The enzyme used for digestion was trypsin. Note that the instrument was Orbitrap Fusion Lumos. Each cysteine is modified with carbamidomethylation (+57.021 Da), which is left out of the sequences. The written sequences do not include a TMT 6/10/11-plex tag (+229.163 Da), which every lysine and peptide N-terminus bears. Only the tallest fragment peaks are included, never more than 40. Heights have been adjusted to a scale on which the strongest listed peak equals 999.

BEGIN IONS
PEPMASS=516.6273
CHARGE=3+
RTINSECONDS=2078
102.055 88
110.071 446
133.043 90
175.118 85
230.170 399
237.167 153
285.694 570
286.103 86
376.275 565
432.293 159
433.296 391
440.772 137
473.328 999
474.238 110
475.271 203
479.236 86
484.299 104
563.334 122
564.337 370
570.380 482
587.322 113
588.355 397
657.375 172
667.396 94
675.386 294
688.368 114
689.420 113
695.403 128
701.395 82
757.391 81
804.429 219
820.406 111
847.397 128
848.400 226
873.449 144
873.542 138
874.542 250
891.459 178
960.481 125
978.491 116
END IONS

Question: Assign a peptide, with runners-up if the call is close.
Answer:
1. ASSLSESSPPK: 0.99

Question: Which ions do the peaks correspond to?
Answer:
376.275 y1
473.328 y2
237.167 y2++
570.380 y3
285.694 y3++
475.271 b3
588.355 b4
675.386 b5
804.429 b6
891.459 b7
978.491 b8
657.375 b5-H2O
873.449 b7-H2O
960.481 b8-H2O
102.055 imm(E)
230.170 whole tag
Probably co-isolated: DEITCHMGK (3+, m/z 516.93): y2 433.296, b2 474.238, y3 564.337, b3 587.322, b4 688.368, y4 701.395, b5 848.400